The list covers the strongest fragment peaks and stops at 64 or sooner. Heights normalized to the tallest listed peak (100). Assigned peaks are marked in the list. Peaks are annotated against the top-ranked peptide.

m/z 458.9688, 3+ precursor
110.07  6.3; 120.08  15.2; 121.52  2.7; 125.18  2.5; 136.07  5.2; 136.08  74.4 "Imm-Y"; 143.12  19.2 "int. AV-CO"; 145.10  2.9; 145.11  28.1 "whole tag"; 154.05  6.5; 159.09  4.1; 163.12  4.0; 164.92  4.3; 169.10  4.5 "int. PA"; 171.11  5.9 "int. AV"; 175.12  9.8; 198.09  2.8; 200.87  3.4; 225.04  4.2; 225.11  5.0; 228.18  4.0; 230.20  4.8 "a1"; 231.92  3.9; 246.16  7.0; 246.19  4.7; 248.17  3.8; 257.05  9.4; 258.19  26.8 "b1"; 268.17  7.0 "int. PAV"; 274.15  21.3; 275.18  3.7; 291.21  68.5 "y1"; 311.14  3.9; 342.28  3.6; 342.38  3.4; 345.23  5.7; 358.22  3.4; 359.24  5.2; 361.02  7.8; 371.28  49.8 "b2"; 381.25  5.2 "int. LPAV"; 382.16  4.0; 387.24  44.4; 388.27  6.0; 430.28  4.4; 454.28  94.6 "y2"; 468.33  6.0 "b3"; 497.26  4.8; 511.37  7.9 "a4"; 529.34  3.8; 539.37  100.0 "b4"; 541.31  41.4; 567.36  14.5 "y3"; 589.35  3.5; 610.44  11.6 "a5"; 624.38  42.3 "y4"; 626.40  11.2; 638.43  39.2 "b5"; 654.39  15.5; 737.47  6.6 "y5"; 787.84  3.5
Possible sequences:
- [+144.1021]-LLPAVLGLYK[+144.1021]: 99%
Modified residues: an iTRAQ 4-plex tag on the N-terminus and an iTRAQ 4-plex tag on K10
Molecular formula: C62[13C]6H115N13[15N]2O14
Explained intensity: 66%
Source protein: Maestro heat-like repeat-containing protein family member 1 (Mroh1, E0CZ22)

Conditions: Sampled organism(s): Mus musculus. Recorded for this sample: material: sperm; itraq mix: Cmtm4 knockout and wild type. Digestion: trypsin. Source instrument: Q Exactive.